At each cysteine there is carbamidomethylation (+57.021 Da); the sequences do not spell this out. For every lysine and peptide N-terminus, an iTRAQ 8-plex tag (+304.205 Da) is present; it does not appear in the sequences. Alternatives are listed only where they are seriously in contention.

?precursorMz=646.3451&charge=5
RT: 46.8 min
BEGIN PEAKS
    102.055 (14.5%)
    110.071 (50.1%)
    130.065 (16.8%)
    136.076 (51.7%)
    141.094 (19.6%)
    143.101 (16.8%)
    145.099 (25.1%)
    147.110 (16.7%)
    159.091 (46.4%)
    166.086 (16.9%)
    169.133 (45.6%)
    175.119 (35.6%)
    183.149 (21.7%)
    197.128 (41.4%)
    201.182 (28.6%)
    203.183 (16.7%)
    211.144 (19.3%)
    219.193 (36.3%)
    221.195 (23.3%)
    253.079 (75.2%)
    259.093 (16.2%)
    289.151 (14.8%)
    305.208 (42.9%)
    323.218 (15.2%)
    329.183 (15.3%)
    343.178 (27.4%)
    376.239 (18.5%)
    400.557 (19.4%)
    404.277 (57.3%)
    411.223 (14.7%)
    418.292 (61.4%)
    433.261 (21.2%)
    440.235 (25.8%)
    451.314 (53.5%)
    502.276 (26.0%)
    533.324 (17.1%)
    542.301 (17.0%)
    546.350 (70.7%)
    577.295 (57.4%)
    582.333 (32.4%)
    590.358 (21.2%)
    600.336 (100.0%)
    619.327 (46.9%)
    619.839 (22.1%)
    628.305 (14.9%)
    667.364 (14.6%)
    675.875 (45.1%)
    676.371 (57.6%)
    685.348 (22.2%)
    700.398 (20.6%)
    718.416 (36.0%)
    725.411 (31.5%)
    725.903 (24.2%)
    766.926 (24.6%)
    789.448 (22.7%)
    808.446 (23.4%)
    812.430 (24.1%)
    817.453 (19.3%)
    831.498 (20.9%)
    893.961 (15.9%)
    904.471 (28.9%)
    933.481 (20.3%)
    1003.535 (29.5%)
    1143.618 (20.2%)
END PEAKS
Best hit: VWQIPDHGLVTTM[Oxidation]TEPVVDLVHHQR, probability 99%
PTMs: oxidation on M13 | Theoretical neutral mass: 3226.6864 Da | Precursor mass error: +0.8 ppm | Backbone bonds with an ion: 15 of 24 | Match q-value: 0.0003 | Source protein: Coronin (C7M84_011876, A0A423T0V7) | Residues: 111-135 | Species: Penaeus vannamei | Residues whose order the peaks leave open: P5-G8, T11-E15, P16-V17, H23-Q24
Identified fragments: y10^2 600.34, y5 676.37, y4 577.30, b1 404.28, H immonium 110.07, b8^2 619.33, W immonium 159.09, internal-PV-CO 169.13, b9^2 675.88, internal-PV 197.13, b3 718.42, y1 175.12, b10^2 725.41, y8 1003.54, y7 904.47, y8^2 502.28, y3 440.24, b11-H2O^2 766.93, y6 789.45, internal-IP-CO 183.15, b2 590.36, b4 831.50, b3-H2O 700.40, y10^3 400.56, b12-H2O^2 817.45, internal-IP 211.14, y4^2 289.15, internal-PVVD 411.22, b9-NH3^2 667.36, E immonium 102.06

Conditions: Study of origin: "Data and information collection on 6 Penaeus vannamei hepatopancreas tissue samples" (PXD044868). Organism(s): Penaeus vannamei. Experimental condition: material: hepatopancreas; treatment: white spot syndrome virus infection; time: 12 h post infection. The peptides come from proteins digested with trypsin. MS used: Q Exactive HF.